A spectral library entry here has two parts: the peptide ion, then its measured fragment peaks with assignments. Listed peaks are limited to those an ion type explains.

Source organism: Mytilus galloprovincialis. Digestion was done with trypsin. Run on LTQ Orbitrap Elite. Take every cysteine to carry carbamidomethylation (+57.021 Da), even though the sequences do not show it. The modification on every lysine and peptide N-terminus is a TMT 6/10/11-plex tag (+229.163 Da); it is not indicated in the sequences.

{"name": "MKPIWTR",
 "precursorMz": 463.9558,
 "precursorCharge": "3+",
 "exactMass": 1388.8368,
 "peaks": [[230.172,100,"tag ion"],[175.120,69,"y1"],[159.093,65,"immonium W"],[672.388,50,"y5"],[718.470,34,"b2"],[928.610,30,"b4"],[361.213,22,"b1"],[462.249,17,"y3"],[259.142,15,"y2-NH3"],[158.094,14,"y1-NH3"],[333.218,14,"a1"],[276.169,9,"y2"],[655.360,8,"y5-NH3"],[575.333,6,"y4"],[408.266,5,"b3++"],[112.087,5,"immonium R-NH3"]]}
Est. probability: 0.99

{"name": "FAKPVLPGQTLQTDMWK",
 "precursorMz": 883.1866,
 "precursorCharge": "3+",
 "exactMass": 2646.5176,
 "peaks": [[230.172,100,"tag ion"],[1001.660,85,"b5"],[973.665,77,"a5"],[1114.744,73,"b6"],[805.539,72,"b3"],[376.278,40,"y1"],[1086.750,36,"a6"],[693.399,36,"y3"],[562.358,32,"y2"],[777.543,26,"a3"],[909.477,25,"y5"],[283.142,19,"int(PGQ)"],[808.427,18,"y4"],[377.241,17,"b1"],[448.278,17,"b2"],[1396.873,16,"b9"],[1533.801,14,"y11"],[1037.537,13,"y6"],[1268.820,13,"b8"],[1497.927,10,"b10"],[349.246,9,"a1"],[1020.509,9,"y6-NH3"],[902.589,8,"b4"],[1368.887,8,"a9"],[159.093,7,"immonium W"],[1251.668,7,"y8"],[384.190,6,"int(PGQT)"],[1150.618,6,"y7"],[101.071,6,"immonium Q"],[420.282,5,"a2"],[1480.909,4,"b10-NH3"]]}
Est. probability: 0.99

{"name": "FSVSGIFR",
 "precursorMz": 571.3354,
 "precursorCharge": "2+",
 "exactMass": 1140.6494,
 "peaks": [[230.172,100,"tag ion"],[707.397,82,"b5"],[120.082,80,"immonium F"],[175.120,68,"y1"],[305.163,43,"y2-NH3"],[464.274,36,"b2"],[563.343,28,"b3"],[765.430,27,"y7"],[650.375,25,"b4"],[158.093,19,"y1-NH3"],[377.240,19,"b1"],[349.247,17,"a1"],[792.490,16,"a6"],[1141.662,16,"parent"],[678.397,15,"y6"],[322.189,13,"y2"],[579.330,12,"y5"],[820.480,12,"b6"],[535.349,12,"a3"],[689.389,11,"b5-H2O"],[331.163,9,"int(SVSG)"],[436.277,7,"a2"],[492.294,7,"y4"],[112.087,7,"immonium R-NH3"],[258.146,7,"int(SGI)"],[622.377,6,"a4"]]}
Est. probability: 0.99

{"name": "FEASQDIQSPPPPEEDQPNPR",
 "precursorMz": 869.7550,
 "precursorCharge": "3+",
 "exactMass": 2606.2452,
 "peaks": [[907.435,100,"b6"],[1178.543,45,"y10"],[611.328,33,"y5"],[230.170,33,"tag ion"],[1275.591,30,"y11"],[577.319,23,"b3"],[1459.670,21,"y13"],[1081.486,19,"y9"],[1020.520,17,"b7"],[664.349,16,"b4"],[506.283,16,"b2"],[1372.638,15,"y12"],[855.392,14,"y7"]]}
Est. probability: 0.99

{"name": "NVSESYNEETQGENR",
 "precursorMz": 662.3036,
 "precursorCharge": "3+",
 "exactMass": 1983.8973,
 "peaks": [[136.075,100,"immonium Y"],[230.169,69,"tag ion"],[659.353,43,"b4"],[746.385,38,"b5"],[704.330,24,"y6"],[443.280,22,"b2"],[175.118,22,"y1"],[344.212,20,"b1"],[530.311,20,"b3"],[728.373,17,"b5-H2O"],[631.358,16,"a4"],[289.160,14,"y2"],[475.224,13,"y4"],[603.282,11,"y5"],[415.286,9,"a2"],[102.054,8,"immonium E"],[380.145,8,"int(ESY)"],[272.133,7,"y2-NH3"],[718.388,6,"a5"],[833.368,6,"y7"],[101.070,5,"immonium Q"],[512.300,5,"b3-H2O"],[1023.489,5,"b7"]]}
Est. probability: 0.99